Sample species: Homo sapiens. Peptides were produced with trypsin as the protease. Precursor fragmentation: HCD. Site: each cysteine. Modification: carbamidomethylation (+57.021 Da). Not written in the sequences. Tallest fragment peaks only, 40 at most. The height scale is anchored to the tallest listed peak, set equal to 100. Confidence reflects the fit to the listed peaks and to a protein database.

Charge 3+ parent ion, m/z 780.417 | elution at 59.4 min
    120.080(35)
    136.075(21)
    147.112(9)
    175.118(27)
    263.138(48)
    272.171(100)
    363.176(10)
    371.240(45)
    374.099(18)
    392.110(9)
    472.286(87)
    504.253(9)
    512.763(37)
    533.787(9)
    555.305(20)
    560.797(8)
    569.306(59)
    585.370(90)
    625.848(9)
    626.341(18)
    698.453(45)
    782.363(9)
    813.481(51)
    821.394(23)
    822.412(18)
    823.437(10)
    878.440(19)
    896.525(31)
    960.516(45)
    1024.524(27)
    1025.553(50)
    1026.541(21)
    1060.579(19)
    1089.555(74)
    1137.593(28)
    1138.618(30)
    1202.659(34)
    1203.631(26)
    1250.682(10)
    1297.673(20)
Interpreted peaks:
175.12: y1
272.17: y2
371.24: y3
472.29: y4
585.37: y5
698.45: y6
813.48: y7
960.52: y8
1089.56: y9
1024.52: b9
512.76: b9(2+)
1137.59: b10
569.31: b10(2+)
1250.68: b11
625.85: b11(2+)
821.39: b14(2+)
1025.55: y9-64
363.18: b3-18
504.25: b9-17(2+)
560.80: b10-17(2+)
374.10: int EM[Oxidation]D-18
392.11: int EM[Oxidation]D
120.08: F immonium
Proposed peptide: DKHPSLFQALLEM[Oxidation]DLLTVPR
P(correct): 99%
Other possibilities: -
Modified residues: oxidation on M13
Formula: C105H171N27O31S
Matched intensity: 71%
Backbone bonds with an ion: 11 of 19
Measured neutral mass: 2338.229 Da